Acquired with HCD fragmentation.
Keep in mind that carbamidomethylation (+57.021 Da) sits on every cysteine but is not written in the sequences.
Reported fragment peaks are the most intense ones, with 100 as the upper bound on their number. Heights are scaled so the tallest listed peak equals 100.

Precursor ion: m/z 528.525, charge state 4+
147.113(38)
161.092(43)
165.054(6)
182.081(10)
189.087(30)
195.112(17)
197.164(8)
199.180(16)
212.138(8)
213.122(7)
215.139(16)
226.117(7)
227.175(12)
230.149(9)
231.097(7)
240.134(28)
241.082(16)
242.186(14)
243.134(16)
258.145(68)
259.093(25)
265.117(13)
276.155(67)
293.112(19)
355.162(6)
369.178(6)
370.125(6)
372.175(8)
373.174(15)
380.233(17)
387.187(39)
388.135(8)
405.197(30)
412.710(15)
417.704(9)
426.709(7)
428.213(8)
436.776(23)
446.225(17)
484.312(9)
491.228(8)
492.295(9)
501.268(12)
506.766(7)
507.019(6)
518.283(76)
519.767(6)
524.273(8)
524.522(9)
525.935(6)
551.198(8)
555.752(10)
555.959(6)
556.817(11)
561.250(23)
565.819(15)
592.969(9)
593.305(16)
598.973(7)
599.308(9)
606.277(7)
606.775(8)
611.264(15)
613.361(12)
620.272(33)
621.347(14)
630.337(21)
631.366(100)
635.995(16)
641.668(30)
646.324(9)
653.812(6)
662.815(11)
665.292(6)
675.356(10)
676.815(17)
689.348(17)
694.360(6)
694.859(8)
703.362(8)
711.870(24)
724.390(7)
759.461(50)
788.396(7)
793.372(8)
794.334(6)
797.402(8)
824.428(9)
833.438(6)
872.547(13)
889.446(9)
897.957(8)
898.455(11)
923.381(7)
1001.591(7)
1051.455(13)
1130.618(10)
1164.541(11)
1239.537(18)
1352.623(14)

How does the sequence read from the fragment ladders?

The precursor m/z of 528.525 at charge 4+ translates to a neutral mass of 2110.071 Da.

The y series goes from the C-terminus, and its starting value is water plus a proton (19.018):
y1 147.113: +128.095 = K
y2 276.155: +129.042 = E
y3 405.197: +129.042 = E
y4 518.283: +113.086 = L/I
y5 631.366: +113.083 = L/I
y6 759.461: +128.095 = K
y7 872.547: +113.086 = L/I
y8 1001.591: +129.044 = E
y9 1130.618: +129.027 = E
What remains between the final y ion and the whole peptide (MH+)? 980.46 = a stretch of undetermined residues

Reading from the N-terminal end, the b series starts at a proton (1.007):
b2 189.087: +188.080 = a gap that may be G + M, or S + T (this step gives no order)
b4 446.225: +257.138 = a gap that may be E + K, or R + T (this step gives no order)
b5 561.250: +115.025 = D
b6 689.348: +128.098 = K
b 1239.537: +550.189 = a stretch of undetermined residues
b 1352.623: +113.086 = L/I

Across the two ladders, b 689.348 to the complement of y 1130.618: 292.12 = a gap that may be E + Y (this step gives no order)

These steps get as far as <gap 188.080><gap 257.138>DK<gap 292.12>EELKLLEEK, leaving the gaps open. L = Leu or Ile.

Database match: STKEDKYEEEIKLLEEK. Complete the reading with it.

188.080: ST, 188.080 by calculation
257.138: KE, 257.138 by calculation
292.12: YE, 292.106 by calculation
Total: 2110.068 Da calculated, 2110.071 Da from the precursor.

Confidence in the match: 99%
Peak assignments: [(147.113, "y1"), (276.155, "y2"), (405.197, "y3"), (518.283, "y4"), (631.366, "y5"), (759.461, "y6"), (380.233, "y6^2"), (872.547, "y7"), (436.776, "y7^2"), (1001.591, "y8"), (1130.618, "y9"), (565.819, "y9^2"), (630.337, "y10^2"), (711.870, "y11^2"), (833.438, "y13^2"), (555.959, "y13^3"), (897.957, "y14^2"), (598.973, "y14^3"), (641.668, "y15^3"), (675.356, "y16^3"), (506.766, "y16^4"), (189.087, "b2"), (446.225, "b4"), (561.250, "b5"), (689.348, "b6"), (426.709, "b7^2"), (491.228, "b8^2"), (555.752, "b9^2"), (1239.537, "b10"), (620.272, "b10^2"), (1352.623, "b11"), (676.815, "b11^2"), (797.402, "b13^2"), (258.145, "y2-H2O"), (387.187, "y3-H2O"), (613.361, "y5-H2O"), (492.295, "y8-H2O^2"), (556.817, "y9-H2O^2"), (703.362, "y11-NH3^2"), (824.428, "y13-H2O^2"), (889.446, "y14-NH3^2"), (428.213, "b4-H2O"), (417.704, "b7-H2O^2"), (611.264, "b10-H2O^2"), (788.396, "b13-H2O^2"), (161.092, "a2"), (524.273, "p-NH3^4"), (199.180, "LL-CO internal"), (212.138, "TK-H2O internal"), (215.139, "EI-CO internal"), (227.175, "LL internal"), (230.149, "TK internal"), (231.097, "EE-CO internal"), (241.082, "EE-H2O internal"), (242.186, "IK internal"), (243.134, "EI internal"), (259.093, "EE internal"), (265.117, "YE-CO internal"), (293.112, "YE internal"), (355.162, "KED-H2O internal"), (370.125, "EEE-H2O internal"), (372.175, "EEI internal"), (373.174, "KED internal"), (388.135, "EEE internal"), (484.312, "EIKL internal"), (501.268, "KEDK internal"), (551.198, "YEEE internal"), (507.019, "y16^4 isotope"), (524.522, "p-NH3^4 isotope"), (599.308, "y14^3 isotope"), (898.455, "y14^2 isotope")]